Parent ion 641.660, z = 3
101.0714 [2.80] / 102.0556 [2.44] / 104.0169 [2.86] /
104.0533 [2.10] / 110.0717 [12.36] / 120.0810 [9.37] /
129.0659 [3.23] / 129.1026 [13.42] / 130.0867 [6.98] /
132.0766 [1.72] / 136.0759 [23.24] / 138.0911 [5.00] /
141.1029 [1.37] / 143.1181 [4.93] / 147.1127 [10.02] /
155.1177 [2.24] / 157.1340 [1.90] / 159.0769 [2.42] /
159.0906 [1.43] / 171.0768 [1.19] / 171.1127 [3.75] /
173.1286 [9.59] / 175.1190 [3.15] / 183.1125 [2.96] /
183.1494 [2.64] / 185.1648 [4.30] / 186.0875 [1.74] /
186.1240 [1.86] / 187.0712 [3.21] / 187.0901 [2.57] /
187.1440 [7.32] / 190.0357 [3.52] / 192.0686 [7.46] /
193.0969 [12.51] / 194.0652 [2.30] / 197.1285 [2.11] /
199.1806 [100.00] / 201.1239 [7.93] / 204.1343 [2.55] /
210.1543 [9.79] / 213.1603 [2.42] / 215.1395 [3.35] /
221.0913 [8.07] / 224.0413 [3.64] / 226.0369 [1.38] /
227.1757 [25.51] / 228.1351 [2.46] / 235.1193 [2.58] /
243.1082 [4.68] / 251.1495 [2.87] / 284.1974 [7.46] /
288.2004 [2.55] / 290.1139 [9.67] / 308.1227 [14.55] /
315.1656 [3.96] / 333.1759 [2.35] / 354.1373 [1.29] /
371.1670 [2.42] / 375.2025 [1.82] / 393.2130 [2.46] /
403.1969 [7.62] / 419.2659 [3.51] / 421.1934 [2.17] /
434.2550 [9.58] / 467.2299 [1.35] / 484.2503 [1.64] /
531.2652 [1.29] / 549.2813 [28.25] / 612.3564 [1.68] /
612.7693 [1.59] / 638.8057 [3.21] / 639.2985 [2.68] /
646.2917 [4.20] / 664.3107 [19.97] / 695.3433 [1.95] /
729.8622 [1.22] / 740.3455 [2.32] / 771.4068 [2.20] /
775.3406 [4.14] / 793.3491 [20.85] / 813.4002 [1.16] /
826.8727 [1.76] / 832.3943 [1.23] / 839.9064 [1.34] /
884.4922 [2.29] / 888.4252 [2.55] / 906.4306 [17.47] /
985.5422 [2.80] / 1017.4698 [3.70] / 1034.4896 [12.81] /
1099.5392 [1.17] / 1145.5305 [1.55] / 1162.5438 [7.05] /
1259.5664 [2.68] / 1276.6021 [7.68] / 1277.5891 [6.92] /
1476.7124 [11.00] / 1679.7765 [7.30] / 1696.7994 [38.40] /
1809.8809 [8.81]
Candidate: LLGYSINQQIEN(deam)DRMK 99%
Chemical formula: C82H135N23O28S; Intensity explained: 74%; Backbone bonds with an ion: 14 of 15; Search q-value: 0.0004; Source protein: Global transcriptional regulator CodY (codY, P39779); Protein positions: 48-63; Organism: Bacillus subtilis; Order not fixed by the main ion series: R14-M15
Assigned peaks:
147.1127: y_1 +K
434.2550: y_3 +RM
549.2813: y_4 +D
664.3107: y_5 +N(deam)
793.3491: y_6 +E
906.4306: y_7 +I
1034.4896: y_8 +Q
1162.5438: y_9 +Q
1276.6021: y_10 +N
638.8057: y_10++
695.3433: y_11++ +I
1476.7124: y_12 +S
1696.7994: y_14 +GY
1809.8809: y_15 +L
227.1757: b_2 +LL
284.1974: b_3 +G
129.1026: y_1-H2O
130.0867: y_1-NH3
646.2917: y_5-H2O
775.3406: y_6-H2O
888.4252: y_7-H2O
1017.4698: y_8-NH3
1145.5305: y_9-NH3
1259.5664: y_10-NH3
1679.7765: y_14-NH3
199.1806: a_2
143.1181: internal-LG-CO
171.1127: internal-LG
173.1286: internal-SI-CO
183.1125: internal-SI-H2O
193.0969: internal-GY-CO
201.1239: internal-SI
221.0913: internal-GY
228.1351: internal-IN
243.1082: internal-NQ
290.1139: internal-GYS-H2O
308.1227: internal-GYS
315.1656: internal-SIN
371.1670: internal-NQQ
484.2503: internal-INQQ
101.0714: imm. Q
102.0556: imm. E
104.0533: imm. M
136.0759: imm. Y

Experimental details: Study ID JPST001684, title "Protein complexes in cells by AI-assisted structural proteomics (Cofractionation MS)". Source organism: Bacillus subtilis subsp. subtilis str. 168. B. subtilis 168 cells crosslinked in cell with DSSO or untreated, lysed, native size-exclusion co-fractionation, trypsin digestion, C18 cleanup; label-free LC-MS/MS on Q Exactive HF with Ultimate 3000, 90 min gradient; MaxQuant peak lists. Conditions of this sample: strain: 168. Enzyme: trypsin.